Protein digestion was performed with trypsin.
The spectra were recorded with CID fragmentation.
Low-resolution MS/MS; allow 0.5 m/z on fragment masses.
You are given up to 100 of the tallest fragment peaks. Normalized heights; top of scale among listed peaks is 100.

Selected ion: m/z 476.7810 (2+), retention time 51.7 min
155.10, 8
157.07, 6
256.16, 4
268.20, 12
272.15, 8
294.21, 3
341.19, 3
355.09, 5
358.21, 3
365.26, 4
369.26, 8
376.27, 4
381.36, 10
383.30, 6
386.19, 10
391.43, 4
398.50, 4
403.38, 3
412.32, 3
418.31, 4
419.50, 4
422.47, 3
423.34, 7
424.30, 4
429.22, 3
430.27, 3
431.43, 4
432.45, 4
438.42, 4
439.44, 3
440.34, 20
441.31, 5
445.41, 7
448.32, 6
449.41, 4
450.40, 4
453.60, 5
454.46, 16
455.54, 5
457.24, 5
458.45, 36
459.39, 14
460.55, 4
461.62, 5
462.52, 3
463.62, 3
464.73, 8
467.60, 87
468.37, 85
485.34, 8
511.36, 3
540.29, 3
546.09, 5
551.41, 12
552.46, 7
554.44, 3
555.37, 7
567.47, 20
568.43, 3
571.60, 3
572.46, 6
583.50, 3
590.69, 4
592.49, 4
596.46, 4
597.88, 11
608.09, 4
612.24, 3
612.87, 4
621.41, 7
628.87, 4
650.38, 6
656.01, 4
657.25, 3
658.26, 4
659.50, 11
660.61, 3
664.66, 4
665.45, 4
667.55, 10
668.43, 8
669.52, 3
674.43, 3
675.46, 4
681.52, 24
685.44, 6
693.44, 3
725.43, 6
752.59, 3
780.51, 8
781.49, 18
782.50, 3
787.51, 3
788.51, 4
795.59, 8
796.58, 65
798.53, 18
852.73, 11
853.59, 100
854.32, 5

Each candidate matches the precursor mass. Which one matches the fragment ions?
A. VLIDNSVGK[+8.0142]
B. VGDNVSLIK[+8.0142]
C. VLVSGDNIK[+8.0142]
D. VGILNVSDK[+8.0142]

B fits best. How many b and y ions does each candidate match? 7 for A, 17 for B, 7 for C and 8 for D.

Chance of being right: 0.99
Assigned peaks: y1 = 155.10, b2 = 157.07, y2 = 268.20, b3 = 272.15, y3 = 381.36, b4 = 386.19, parent-H2O++ = 467.60, b5 = 485.34, y5 = 567.47, y5 iso1 = 568.43, y6 = 681.52, b7 = 685.44, b8-H2O = 780.51, b8-NH3 = 781.49, b8-NH3 iso1 = 782.50, y7 = 796.58, b8 = 798.53, y8 = 853.59